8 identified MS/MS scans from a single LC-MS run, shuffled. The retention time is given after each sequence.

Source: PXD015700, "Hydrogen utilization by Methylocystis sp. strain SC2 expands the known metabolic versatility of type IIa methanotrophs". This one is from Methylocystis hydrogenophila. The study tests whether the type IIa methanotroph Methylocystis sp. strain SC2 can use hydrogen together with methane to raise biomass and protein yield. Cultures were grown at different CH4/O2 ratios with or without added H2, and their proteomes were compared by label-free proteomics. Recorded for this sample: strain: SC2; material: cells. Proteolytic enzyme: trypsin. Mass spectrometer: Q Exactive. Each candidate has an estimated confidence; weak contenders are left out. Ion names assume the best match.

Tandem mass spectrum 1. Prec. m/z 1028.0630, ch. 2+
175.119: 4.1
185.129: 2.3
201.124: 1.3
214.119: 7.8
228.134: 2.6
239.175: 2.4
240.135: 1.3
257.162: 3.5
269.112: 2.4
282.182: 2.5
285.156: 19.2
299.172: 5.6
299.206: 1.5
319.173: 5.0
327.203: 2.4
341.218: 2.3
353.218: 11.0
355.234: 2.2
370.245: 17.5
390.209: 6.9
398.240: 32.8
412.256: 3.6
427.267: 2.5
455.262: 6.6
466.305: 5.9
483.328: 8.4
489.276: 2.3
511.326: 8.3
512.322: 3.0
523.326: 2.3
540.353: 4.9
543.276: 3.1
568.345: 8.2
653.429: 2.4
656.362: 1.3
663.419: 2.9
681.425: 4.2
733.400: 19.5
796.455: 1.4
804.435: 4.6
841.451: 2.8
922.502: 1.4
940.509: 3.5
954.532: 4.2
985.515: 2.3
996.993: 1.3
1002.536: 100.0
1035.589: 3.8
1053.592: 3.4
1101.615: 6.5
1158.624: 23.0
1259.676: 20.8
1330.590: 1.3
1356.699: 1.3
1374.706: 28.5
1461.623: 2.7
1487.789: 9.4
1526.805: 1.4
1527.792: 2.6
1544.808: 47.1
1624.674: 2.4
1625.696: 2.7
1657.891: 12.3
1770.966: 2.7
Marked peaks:
175.119 → y1
319.173 → y3
390.209 → y4
489.276 → y5
733.400 → y7
804.435 → y8
1002.536 → y10
1101.615 → y11
1158.624 → y12
1259.676 → y13
1374.706 → y14
1487.789 → y15
1544.808 → y16
1657.891 → y17
1770.966 → y18
214.119 → b3
285.156 → b4
398.240 → b5
511.326 → b6
568.345 → b7
681.425 → b8
796.455 → b9
954.532 → b11
1053.592 → b12
985.515 → y10-NH3
1356.699 → y14-H2O
1526.805 → y16-H2O
1527.792 → y16-NH3
663.419 → b8-H2O
1035.589 → b12-H2O
257.162 → a4
370.245 → a5
483.328 → a6
540.353 → a7
185.129 → int(AL)
228.134 → int(GVA)
341.218 → int(GVAL)
355.234 → int(ALIG)
Candidate: GGVALIGLDTGVPTAPFVASGR
Confidence in the match: confident, 99%
tR = 102.2 min

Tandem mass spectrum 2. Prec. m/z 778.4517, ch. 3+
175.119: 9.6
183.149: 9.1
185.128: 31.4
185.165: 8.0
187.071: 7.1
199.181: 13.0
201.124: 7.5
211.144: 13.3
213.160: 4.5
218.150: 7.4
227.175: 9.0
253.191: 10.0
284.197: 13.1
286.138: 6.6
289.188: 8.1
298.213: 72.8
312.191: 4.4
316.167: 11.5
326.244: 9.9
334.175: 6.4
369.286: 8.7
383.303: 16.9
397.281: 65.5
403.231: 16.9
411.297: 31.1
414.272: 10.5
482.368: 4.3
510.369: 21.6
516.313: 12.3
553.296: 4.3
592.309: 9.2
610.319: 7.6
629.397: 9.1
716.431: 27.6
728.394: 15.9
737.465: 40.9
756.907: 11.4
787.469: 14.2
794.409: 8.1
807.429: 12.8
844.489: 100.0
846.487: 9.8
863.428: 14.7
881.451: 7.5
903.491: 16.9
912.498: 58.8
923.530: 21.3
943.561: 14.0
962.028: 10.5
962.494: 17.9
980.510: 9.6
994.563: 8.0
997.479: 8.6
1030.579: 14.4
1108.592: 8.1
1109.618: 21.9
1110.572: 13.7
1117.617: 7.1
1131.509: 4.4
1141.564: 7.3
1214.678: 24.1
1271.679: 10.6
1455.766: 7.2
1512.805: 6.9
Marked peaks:
218.150 → y2
289.188 → y3
403.231 → y4
516.313 → y5
629.397 → y6
716.431 → y7
787.469 → y8
844.489 → y9
943.561 → y10
1030.579 → y11
1117.617 → y12
1214.678 → y13
1455.766 → y16
728.394 → y16^2+
1512.805 → y17
756.907 → y17^2+
807.429 → y18^2+
912.498 → y20^2+
962.028 → y21^2+
185.128 → b2
298.213 → b3
411.297 → b4
510.369 → b5
201.124 → y2-NH3
903.491 → y20-H2O^2+
383.303 → a4
482.368 → a5
183.149 → int(PL-CO)
185.165 → int(IV-CO)
199.181 → int(LI-CO)
211.144 → int(PL)
213.160 → int(IV)
227.175 → int(LI)
312.191 → int(PLT)
326.244 → int(LIV)
397.281 → int(ALIV)
553.296 → int(PLTGPS)
Candidate: IALIVPLTGPSGPSSVGASLLNAAK
Confidence in the match: confident, 99%
tR = 113.7 min

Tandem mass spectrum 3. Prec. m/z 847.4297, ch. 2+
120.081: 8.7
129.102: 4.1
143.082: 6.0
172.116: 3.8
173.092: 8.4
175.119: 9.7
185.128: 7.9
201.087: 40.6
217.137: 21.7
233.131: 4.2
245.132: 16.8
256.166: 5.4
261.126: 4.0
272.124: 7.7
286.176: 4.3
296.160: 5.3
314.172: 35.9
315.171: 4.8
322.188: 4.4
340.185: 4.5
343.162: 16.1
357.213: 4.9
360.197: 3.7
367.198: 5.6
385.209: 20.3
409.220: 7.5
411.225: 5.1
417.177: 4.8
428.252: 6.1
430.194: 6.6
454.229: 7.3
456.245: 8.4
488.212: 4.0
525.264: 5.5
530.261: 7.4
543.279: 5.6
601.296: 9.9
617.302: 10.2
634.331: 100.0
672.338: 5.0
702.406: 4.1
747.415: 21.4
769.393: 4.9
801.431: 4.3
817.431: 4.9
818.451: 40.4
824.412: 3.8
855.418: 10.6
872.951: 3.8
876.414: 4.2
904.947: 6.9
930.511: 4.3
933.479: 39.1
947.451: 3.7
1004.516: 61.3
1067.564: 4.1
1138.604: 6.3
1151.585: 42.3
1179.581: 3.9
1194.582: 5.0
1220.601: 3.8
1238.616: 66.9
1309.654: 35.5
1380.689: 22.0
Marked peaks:
175.119 → y1
322.188 → y2
409.220 → y3
634.331 → y5
747.415 → y6
818.451 → y7
933.479 → y8
1004.516 → y9
1151.585 → y10
1238.616 → y11
1309.654 → y12
1380.689 → y13
201.087 → b2
314.172 → b3
385.209 → b4
456.245 → b5
543.279 → b6
876.414 → b9
947.451 → b10
617.302 → y5-NH3
801.431 → y7-NH3
1220.601 → y11-H2O
296.160 → b3-H2O
367.198 → b4-H2O
525.264 → b6-H2O
672.338 → b7-H2O
173.092 → a2
286.176 → a3
357.213 → a4
428.252 → a5
143.082 → int(AA)
185.128 → int(IA)
256.166 → int(IAA)
120.081 → immonium F
Candidate: AEIAASFADALPQSFR
Confidence in the match: confident, 99%
Looks chimeric with: MLVGESLVGDGNEVAHIDLIM[+15.9949]GPR, charge 3, m/z 846.76; its peaks: b2 245.132, b5 530.261, y8 930.511, y9 1067.564, y10 1138.604
tR = 92.0 min

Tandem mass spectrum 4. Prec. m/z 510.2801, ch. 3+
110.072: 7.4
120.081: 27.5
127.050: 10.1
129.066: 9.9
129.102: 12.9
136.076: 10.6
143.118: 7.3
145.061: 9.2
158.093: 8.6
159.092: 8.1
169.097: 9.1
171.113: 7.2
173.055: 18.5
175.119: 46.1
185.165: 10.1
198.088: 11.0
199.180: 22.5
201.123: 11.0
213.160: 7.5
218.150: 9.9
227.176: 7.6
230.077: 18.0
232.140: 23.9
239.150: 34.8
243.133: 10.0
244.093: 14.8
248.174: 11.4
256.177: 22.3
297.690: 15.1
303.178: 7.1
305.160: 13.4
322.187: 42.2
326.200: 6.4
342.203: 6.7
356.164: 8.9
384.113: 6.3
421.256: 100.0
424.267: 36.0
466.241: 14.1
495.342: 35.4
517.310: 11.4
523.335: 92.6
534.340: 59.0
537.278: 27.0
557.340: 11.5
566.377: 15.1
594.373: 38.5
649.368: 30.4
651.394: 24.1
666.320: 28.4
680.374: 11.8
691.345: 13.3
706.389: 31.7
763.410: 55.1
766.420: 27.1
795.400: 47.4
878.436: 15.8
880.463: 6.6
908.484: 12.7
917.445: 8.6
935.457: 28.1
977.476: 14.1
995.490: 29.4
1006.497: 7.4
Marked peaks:
175.119 → y1
322.187 → y2
421.256 → y3
534.340 → y4
649.368 → y5
706.389 → y6
763.410 → y7
878.436 → y8
935.457 → y9
1006.497 → y10
256.177 → b2
424.267 → b4
523.335 → b5
594.373 → b6
297.690 → b6^2+
651.394 → b7
326.200 → b7^2+
766.420 → b8
880.463 → b10
995.490 → b11
158.093 → y1-NH3
305.160 → y2-NH3
517.310 → y4-NH3
917.445 → y9-H2O
239.150 → b2-NH3
120.081 → b2-NH3^2+
977.476 → b11-H2O
495.342 → a5
566.377 → a6
129.066 → int(AG)
143.118 → int(AV-CO)
145.061 → int(GD-CO)
169.097 → int(PA)
171.113 → int(AV)
173.055 → int(GD)
185.165 → int(IV-CO)
213.160 → int(IV)
230.077 → int(GDG)
244.093 → int(AGD)
Candidate: VRPAVAGDGGDIVFR
Confidence in the match: confident, 99%
tR = 53.5 min

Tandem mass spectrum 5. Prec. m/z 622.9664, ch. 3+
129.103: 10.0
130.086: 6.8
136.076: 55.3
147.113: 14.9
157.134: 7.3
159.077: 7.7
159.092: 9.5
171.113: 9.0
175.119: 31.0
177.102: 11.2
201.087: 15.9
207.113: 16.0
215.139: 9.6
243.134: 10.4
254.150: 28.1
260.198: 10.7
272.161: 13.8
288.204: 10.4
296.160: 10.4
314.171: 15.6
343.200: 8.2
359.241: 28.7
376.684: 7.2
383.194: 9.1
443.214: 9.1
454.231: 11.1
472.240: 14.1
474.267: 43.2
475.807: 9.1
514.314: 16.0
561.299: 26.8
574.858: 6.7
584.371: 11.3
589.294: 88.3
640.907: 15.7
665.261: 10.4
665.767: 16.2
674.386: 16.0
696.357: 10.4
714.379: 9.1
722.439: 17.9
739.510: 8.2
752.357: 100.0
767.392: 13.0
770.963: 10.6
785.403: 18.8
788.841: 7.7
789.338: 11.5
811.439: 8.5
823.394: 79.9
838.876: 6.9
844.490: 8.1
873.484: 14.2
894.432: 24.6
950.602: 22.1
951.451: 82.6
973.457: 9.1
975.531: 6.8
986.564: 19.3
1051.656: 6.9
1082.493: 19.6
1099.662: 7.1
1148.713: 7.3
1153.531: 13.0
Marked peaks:
175.119 → y1
288.204 → y2
359.241 → y3
474.267 → y4
589.294 → y5
752.357 → y6
376.684 → y6^2+
823.394 → y7
894.432 → y8
951.451 → y9
1082.493 → y10
1153.531 → y11
159.077 → b2
272.161 → b3
343.200 → b4
472.240 → b5
785.403 → b8
973.457 → b10
254.150 → b3-H2O
454.231 → b5-H2O
696.357 → b7-H2O
767.392 → b8-H2O
201.087 → int(AE)
215.139 → int(EI-CO)
243.134 → int(EI)
296.160 → int(LAE-H2O)
314.171 → int(LAE)
443.214 → int(AEIE)
136.076 → immonium Y
Candidate: ASLAEIEAMGAAYDDALR
Confidence in the match: confident, 99%
tR = 95.8 min

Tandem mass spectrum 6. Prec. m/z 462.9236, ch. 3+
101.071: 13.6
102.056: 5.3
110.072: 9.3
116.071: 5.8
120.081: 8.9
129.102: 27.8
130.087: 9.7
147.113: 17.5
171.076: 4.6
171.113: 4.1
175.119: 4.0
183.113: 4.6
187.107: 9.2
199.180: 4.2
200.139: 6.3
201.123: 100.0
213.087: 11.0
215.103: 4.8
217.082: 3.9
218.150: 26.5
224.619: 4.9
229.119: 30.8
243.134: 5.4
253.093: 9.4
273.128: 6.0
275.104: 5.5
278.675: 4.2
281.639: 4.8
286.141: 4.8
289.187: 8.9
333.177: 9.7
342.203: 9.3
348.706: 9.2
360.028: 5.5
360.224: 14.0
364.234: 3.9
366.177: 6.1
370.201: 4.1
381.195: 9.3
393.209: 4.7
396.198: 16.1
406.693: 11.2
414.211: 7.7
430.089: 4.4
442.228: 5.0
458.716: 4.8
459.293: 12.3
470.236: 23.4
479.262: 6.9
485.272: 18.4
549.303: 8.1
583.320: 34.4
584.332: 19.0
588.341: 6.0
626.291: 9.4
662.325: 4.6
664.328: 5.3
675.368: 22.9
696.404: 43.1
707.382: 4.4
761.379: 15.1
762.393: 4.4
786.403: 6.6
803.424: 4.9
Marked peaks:
147.113 → y1
218.150 → y2
289.187 → y3
360.224 → y4
459.293 → y5
588.341 → y6
675.368 → y7
803.424 → y8
200.139 → b2
485.272 → b5
129.102 → y1-H2O
130.087 → y1-NH3
201.123 → y2-NH3
786.403 → y8-NH3
393.209 → y8-H2O^2+
183.113 → b2-NH3
286.141 → int(VDA)
101.071 → immonium Q
102.056 → immonium E
Candidate: AKVDAVQSEVAAAK
Confidence in the match: confident, 99%
tR = 30.4 min

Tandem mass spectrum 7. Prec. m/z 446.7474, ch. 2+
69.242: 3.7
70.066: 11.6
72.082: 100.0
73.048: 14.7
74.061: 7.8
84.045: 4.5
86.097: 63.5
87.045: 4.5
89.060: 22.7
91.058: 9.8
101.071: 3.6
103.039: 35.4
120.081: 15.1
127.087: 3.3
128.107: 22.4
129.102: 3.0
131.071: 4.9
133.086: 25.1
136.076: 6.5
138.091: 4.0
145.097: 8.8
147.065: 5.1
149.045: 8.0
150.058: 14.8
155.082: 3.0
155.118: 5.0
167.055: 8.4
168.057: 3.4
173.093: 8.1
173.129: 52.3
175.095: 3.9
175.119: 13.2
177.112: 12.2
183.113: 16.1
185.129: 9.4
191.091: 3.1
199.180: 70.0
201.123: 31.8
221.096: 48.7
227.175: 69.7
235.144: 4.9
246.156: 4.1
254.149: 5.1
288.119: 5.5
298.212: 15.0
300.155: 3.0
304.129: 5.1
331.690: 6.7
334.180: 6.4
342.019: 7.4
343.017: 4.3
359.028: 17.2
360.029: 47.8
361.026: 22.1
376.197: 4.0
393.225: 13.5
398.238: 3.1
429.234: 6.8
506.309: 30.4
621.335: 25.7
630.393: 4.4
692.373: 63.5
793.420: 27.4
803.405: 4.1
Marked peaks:
175.119 → y1
246.156 → y2
393.225 → y3
506.309 → y4
621.335 → y5
692.373 → y6
793.420 → y7
201.123 → b2
376.197 → y3-NH3
183.113 → b2-H2O
254.149 → b3-H2O
173.129 → a2
145.097 → int(TA-CO)
155.082 → int(TA-H2O)
173.093 → int(TA)
288.119 → int(TAD)
300.155 → int(ADI)
72.082 → immonium V
74.061 → immonium T
86.097 → immonium L/I
120.081 → immonium F
Candidate: VTADIFAR
Confidence in the match: confident, 99%
tR = 52.3 min

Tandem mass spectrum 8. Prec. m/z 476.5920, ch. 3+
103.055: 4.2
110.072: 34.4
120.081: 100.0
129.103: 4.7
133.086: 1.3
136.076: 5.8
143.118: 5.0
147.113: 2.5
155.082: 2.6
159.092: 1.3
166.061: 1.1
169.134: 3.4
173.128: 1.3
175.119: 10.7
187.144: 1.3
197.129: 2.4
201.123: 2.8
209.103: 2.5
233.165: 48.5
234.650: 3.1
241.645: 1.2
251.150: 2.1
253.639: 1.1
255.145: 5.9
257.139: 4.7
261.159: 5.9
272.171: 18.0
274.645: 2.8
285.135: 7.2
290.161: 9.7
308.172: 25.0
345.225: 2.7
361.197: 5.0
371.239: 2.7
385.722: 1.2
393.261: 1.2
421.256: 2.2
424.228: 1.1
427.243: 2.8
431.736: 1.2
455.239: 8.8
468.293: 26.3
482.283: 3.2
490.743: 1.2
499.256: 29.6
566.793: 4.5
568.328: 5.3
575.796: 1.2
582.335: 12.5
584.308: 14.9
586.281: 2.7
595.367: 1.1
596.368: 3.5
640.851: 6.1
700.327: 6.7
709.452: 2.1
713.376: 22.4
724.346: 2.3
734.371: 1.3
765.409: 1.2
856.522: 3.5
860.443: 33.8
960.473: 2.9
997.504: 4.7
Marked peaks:
175.119 → y1
272.171 → y2
371.239 → y3
468.293 → y4
234.650 → y4^2+
582.335 → y5
713.376 → y6
860.443 → y7
997.504 → y8
499.256 → y8^2+
584.308 → y10^2+
640.851 → y11^2+
261.159 → b2
568.328 → b5
960.473 → b8
255.145 → y2-NH3
490.743 → y8-NH3^2+
575.796 → y10-NH3^2+
233.165 → a2
169.134 → int(PV-CO)
197.129 → int(PV)
251.150 → int(IH)
257.139 → int(HF-CO)
285.135 → int(HF)
308.172 → int(GIH)
421.256 → int(IGIH)
455.239 → int(GIHF)
110.072 → immonium H
120.081 → immonium F
Candidate: FIGIHFMNPVPR
Confidence in the match: confident, 99%
tR = 79.6 min